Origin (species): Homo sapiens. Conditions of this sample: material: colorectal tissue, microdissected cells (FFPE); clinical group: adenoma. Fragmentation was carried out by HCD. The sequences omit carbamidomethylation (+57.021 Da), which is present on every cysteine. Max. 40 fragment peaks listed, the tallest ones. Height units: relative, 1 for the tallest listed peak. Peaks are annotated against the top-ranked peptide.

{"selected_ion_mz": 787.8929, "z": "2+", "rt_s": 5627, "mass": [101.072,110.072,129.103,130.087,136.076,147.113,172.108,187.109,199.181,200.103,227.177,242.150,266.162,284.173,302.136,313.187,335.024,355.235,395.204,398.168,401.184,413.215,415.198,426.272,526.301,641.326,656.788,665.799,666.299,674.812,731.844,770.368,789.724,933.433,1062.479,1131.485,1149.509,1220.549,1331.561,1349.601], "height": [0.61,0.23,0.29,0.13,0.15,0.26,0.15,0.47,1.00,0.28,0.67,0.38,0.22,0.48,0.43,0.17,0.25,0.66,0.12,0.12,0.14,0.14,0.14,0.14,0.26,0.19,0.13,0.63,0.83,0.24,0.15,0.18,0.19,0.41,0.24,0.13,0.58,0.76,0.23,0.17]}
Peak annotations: 147.113 [y1], 284.173 [y2], 413.215 [y3], 526.301 [y4], 641.326 [y5], 770.368 [y6], 933.433 [y7], 1062.479 [y8], 1149.509 [y9], 1220.549 [y10], 674.812 [y11^2], 227.177 [b2], 355.235 [b3], 426.272 [b4], 129.103 [y1-18], 130.087 [y1-17], 266.162 [y2-18], 395.204 [y3-18], 665.799 [y11-18^2], 666.299 [y11-17^2], 199.181 [a2], 172.108 [QA-28 internal], 200.103 [QA internal], 242.150 [LQ internal], 313.187 [LQA internal], 101.072 [imm Q], 110.072 [imm H], 136.076 [imm Y]
Ranking:
1. ILQASEYEDLEHK - confident, 99%
Chemical formula: C69H107N17O25
Monoisotopic mass: 1573.7624 Da
Error: +5.6 ppm
Source protein: 5'-deoxynucleotidase HDDC2 (HDDC2, Q7Z4H3)